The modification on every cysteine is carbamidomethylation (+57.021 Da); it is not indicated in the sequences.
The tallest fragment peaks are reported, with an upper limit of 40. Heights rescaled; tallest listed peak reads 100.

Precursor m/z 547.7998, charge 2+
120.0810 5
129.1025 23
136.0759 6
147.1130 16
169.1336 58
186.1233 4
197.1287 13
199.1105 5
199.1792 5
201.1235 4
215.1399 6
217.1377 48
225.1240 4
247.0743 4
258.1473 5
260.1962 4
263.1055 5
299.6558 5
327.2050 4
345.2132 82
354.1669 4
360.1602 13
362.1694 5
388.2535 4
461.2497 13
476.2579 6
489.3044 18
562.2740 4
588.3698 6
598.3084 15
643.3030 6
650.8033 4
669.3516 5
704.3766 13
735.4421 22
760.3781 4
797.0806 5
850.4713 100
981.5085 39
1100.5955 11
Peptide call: LMDFVTQIK, 0.99
Formula: C50H83N11O14S
Precursor mass error: +0.8 ppm
Share of listed intensity explained: 53%
Bond coverage: 8 of 8
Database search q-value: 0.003
Measured neutral mass: 1093.585 Da
Termini: one end was not made by the enzyme
Annotated peaks: y1 at 147.1130; y2 at 260.1962; y3 at 388.2535; y4 at 489.3044; y5 at 588.3698; y6 at 735.4421; y7 at 850.4713; y8 at 981.5085; b3 at 360.1602; y1-H2O at 129.1025; a2 at 217.1377; internal-VT at 201.1235; internal-MD at 247.0743; internal-DF at 263.1055; internal-DFV at 362.1694; Imm-F at 120.0810

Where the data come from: Species in the dataset: Spodoptera frugiperda and Trichoplusia ni. The peptides result from digestion with trypsin. Processing: isotope clusters collapsed and converted to charge 1; other peaks left as measured.